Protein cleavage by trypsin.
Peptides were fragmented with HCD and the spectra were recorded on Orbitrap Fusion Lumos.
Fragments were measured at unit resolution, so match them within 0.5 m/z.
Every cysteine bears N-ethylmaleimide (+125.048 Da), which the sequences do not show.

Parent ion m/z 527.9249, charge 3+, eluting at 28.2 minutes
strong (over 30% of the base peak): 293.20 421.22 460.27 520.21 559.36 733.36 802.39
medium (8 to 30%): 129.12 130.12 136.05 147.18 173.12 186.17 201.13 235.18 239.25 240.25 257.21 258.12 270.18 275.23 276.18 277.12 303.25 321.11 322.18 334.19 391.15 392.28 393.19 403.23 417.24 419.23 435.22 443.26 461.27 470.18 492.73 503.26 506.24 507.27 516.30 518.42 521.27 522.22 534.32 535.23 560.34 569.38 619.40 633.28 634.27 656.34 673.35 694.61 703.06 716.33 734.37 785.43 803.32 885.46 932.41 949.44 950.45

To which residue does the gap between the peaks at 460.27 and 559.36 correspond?
The interval measures 99.09 and matches valine (V), residue mass 99.07.

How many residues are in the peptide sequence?
14 residues.

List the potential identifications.
ISSM[Oxidation]VVM[Oxidation]ENVGQQK
Probability correct: 0.99
Lower-ranked matches: nothing close

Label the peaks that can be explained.
147.18 y1; 275.23 y2; 403.23 y3; 460.27 y4; 559.36 y5; 673.35 y6; 802.39 y7; 949.44 y8; 201.13 b2; 435.22 b4; 534.32 b5; 633.28 b6; 129.12 y1-H2O; 257.21 y2-H2O; 258.12 y2-NH3; 443.26 y4-NH3; 656.34 y6-NH3; 785.43 y7-NH3; 270.18 b3-H2O; 417.24 b4-H2O; 173.12 a2; 461.27 y4 isotope; 535.23 b5 isotope; 560.34 y5 isotope; 634.27 b6 isotope; 803.32 y7 isotope; 950.45 y8 isotope

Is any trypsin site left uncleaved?
Missed sites: 0.

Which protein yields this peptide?
ATP-dependent DNA helicase Q1 (RECQL, P46063, Homo sapiens), residues 426 to 439 (other genes whose proteins hold it: 1).

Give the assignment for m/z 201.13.
Peak m/z 201.13 -> b2: the first 2 residues (IS), charge 1+.

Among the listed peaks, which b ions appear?
b2, b4, b5 and b6.